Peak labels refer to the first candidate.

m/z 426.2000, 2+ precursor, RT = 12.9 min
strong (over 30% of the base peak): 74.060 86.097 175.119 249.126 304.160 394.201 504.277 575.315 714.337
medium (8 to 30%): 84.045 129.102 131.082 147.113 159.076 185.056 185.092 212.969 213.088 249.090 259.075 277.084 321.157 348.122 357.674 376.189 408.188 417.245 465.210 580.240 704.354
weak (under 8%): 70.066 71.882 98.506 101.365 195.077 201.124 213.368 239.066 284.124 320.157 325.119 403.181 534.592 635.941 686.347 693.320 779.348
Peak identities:
175.119	y1
304.160	y2
417.245	y3
504.277	y4
575.315	y5
704.354	y6
277.084	b2
348.122	b3
686.347	y6-H2O
213.088	b2-CH4SO
259.075	b2-H2O
284.124	b3-CH4SO
249.090	a2
394.201	precursor-CH4SO++
84.045	imm. E-H2O
86.097	imm. L/I
Leading candidate: M[Oxidation]EASIER, almost certain, 99%
Formula: C33H58N10O14S | Explained intensity: 53% | Protein: Guanine nucleotide-binding protein G(I)/G(S)/G(O) subunit gamma-12 (GNG12, Q28024) | Position in protein: 23-29 | Protein's organism: Bos taurus | Residues whose order the peaks leave open: none

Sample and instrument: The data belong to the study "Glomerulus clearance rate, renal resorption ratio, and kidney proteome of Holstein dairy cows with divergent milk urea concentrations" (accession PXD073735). The biological source of the sample is Bos taurus. The sample: strain: German Holstein; material: kidney cortex and medulla; medium: total mixed ration, 15% crude protein. For digestion, trypsin was used. The mass spectrometer was Q Exactive HF.